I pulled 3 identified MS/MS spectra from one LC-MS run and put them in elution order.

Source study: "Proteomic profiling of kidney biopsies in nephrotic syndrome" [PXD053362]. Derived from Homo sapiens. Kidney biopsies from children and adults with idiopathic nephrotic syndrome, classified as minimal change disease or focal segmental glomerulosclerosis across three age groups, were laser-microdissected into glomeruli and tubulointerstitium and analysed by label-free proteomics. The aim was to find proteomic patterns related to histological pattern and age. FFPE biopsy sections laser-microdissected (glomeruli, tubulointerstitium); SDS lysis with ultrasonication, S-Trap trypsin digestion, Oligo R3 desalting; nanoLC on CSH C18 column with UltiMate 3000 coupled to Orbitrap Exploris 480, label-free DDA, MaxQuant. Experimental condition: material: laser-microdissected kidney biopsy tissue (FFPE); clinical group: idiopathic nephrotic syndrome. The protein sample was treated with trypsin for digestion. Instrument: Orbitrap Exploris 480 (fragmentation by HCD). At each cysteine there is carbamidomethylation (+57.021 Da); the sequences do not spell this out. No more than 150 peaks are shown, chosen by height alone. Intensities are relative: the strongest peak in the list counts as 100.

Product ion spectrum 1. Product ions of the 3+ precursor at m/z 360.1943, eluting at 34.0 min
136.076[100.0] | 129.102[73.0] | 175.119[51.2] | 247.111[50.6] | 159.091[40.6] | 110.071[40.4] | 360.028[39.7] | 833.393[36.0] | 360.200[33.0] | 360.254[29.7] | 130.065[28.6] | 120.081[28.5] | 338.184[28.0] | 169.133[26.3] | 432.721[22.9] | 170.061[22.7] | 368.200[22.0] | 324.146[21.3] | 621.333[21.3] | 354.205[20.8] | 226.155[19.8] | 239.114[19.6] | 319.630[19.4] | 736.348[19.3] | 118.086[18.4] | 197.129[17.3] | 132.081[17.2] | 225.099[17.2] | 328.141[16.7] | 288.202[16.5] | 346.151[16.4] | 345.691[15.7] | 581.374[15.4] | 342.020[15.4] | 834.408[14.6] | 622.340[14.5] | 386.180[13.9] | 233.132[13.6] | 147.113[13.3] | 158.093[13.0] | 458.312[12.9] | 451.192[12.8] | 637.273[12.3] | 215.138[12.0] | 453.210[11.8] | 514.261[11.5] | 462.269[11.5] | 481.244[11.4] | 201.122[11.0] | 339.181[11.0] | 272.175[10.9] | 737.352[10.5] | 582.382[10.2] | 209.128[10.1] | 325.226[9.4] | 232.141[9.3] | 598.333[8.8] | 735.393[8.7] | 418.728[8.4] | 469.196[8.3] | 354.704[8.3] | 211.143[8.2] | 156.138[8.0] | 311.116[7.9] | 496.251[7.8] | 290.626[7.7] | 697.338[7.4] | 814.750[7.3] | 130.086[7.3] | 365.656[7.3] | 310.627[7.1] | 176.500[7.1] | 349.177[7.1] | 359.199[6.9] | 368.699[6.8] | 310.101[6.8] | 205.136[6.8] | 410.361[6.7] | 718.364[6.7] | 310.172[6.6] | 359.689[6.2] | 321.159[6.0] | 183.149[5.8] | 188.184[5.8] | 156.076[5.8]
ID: KPVWSHEPV
Confidence: confident, 99%
Competing matches: n/a
Error: +0.3 ppm
Protein: Enoyl-CoA hydratase domain-containing protein 3, mitochondrial (ECHDC3, Q96DC8)
Ion assignments: [(110.071, "imm. H"), (118.086, "y1"), (159.091, "imm. W"), (197.129, "y2-H2O"), (209.128, "b2-NH3"), (215.138, "y2"), (226.155, "b2"), (325.226, "b3"), (368.200, "b6++"), (368.699, "b6++ iso1"), (432.721, "b7++"), (481.244, "y4"), (598.333, "b5"), (718.364, "b6-NH3"), (735.393, "b6"), (736.348, "y6-H2O"), (737.352, "y6-H2O iso1")]

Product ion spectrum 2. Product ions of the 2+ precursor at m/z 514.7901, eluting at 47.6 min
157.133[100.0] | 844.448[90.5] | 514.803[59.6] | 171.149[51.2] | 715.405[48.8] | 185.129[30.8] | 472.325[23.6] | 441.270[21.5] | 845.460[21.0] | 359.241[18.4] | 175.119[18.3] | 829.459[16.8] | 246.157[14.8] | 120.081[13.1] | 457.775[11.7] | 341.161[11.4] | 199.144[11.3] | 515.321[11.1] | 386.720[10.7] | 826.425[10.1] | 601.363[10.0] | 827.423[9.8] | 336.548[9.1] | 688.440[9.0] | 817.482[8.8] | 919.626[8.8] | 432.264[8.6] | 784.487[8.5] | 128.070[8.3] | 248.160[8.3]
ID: AIENELLAR
Confidence: confident, 99%
Competing matches: n/a
Error: -0.5 ppm
Protein: Glutathione synthetase (GSS, P48637)
Ion assignments: [(157.133, "a2"), (175.119, "y1"), (185.129, "b2"), (246.157, "y2"), (359.241, "y3"), (472.325, "y4"), (601.363, "y5"), (715.405, "y6"), (844.448, "y7")]

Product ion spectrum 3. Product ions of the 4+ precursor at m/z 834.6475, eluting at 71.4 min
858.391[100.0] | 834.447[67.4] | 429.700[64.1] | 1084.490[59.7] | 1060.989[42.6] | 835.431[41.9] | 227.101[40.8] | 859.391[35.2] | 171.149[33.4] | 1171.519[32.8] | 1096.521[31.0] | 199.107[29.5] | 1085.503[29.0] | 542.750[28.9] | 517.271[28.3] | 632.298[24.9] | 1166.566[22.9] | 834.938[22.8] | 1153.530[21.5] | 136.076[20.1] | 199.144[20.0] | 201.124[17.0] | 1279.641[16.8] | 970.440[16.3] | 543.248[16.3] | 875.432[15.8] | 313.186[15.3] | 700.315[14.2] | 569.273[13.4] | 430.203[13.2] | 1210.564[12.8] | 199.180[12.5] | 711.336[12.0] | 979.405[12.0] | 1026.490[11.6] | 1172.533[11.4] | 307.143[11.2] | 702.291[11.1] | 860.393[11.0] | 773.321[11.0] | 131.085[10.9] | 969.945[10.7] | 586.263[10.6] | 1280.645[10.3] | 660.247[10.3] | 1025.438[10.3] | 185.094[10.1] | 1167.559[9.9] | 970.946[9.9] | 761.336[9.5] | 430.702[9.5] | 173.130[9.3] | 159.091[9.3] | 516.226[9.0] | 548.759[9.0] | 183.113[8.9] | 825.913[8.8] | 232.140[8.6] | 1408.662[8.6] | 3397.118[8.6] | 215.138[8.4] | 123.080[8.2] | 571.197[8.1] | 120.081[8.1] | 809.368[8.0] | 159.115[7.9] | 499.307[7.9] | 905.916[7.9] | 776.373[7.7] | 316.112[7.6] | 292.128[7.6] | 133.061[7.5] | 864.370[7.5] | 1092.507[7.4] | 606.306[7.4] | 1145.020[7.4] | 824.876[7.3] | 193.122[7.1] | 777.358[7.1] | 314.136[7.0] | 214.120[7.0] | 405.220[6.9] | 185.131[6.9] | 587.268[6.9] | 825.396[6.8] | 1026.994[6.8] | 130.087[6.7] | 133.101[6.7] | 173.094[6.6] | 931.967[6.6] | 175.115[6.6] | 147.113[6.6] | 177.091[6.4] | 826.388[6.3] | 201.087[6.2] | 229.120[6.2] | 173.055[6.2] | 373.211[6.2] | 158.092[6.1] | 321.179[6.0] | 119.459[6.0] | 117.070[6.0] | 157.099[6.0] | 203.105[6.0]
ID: LSAEDADAPGSPNSHVVYQLLSPEPEDGVEGR
Confidence: probable, 90%
Competing matches: n/a
Error: +0.6 ppm
Protein: Cadherin-16 (CDH16, O75309)
Ion assignments: [(136.076, "imm. Y"), (158.092, "y1-NH3"), (173.055, "DG internal"), (173.130, "a2"), (175.115, "y1"), (183.113, "b2-H2O"), (185.094, "SP internal"), (199.107, "PE-CO internal"), (201.087, "AE internal"), (201.124, "b2"), (227.101, "PE internal"), (229.120, "VE internal"), (232.140, "y2"), (292.128, "YQ internal"), (314.136, "SPE internal"), (316.112, "AED internal"), (429.700, "y8++"), (430.203, "y8++ iso1"), (430.702, "y8++ iso2"), (516.226, "b5"), (517.271, "y5"), (542.750, "y10++"), (543.248, "y10++ iso1"), (586.263, "y11++"), (632.298, "y6"), (702.291, "b7"), (761.336, "y7"), (773.321, "b8"), (858.391, "y8"), (859.391, "y8 iso1"), (860.393, "y8 iso2"), (905.916, "b18++"), (969.945, "b19++"), (970.440, "b19++ iso1"), (970.946, "b19++ iso2"), (1026.490, "b20++"), (1026.994, "b20++ iso1"), (1084.490, "y10"), (1085.503, "y10 iso1"), (1166.566, "b23-NH3++"), (1171.519, "y11"), (1172.533, "y11 iso1")]
Further peaks fit a co-eluting peptide: VVNAPIFHVNSDDPEAVMYVCK, charge 3, m/z 835.40; its peaks: y1 147.113, b2 199.144, y2 307.143, b3 313.186, y4 569.273, y5 700.315, y9 1096.521